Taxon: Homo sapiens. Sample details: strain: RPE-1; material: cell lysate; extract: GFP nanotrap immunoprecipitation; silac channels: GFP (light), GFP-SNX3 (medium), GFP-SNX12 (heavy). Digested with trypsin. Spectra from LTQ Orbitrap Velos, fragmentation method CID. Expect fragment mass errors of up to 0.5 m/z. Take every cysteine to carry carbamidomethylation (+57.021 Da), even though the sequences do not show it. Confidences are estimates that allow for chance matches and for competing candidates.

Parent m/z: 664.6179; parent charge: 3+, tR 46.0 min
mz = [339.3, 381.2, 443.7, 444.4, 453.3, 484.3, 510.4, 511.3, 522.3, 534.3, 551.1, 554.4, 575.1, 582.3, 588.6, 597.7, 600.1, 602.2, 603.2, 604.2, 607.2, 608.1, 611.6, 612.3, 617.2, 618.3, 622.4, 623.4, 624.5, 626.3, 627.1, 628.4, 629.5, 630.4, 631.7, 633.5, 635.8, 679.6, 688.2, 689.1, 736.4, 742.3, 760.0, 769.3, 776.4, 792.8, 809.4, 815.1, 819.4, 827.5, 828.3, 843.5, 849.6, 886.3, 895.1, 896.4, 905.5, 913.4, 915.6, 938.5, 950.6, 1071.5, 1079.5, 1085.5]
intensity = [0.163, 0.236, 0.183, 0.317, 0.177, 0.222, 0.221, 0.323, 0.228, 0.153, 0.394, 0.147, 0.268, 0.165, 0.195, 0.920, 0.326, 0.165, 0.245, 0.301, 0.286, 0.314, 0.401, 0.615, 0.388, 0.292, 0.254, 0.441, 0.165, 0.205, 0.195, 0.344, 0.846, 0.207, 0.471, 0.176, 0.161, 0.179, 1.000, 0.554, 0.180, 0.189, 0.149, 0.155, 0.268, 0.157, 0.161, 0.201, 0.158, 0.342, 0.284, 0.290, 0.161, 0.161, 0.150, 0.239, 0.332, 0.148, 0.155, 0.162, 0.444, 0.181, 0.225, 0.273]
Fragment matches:
ion	m/z
b3	339.3
y3	484.3
y13^3	597.7
b5	617.2
y4-H2O	629.5
y4-H2O 13C	630.4
y10^2	688.2
y5	776.4
y12^2	827.5
b7	843.5
y6	905.5
Proposed peptide: SNHYDPEEDEEYYR(+10)K(+8), 99%
Modified residues: a heavy SILAC label on R14 and a heavy SILAC label on K15
Elemental formula: C73[13C]12H116N16[15N]6O33
Mass error: +0.9 ppm
Protein match: Tight junction protein 1 (TJP1, Q07157)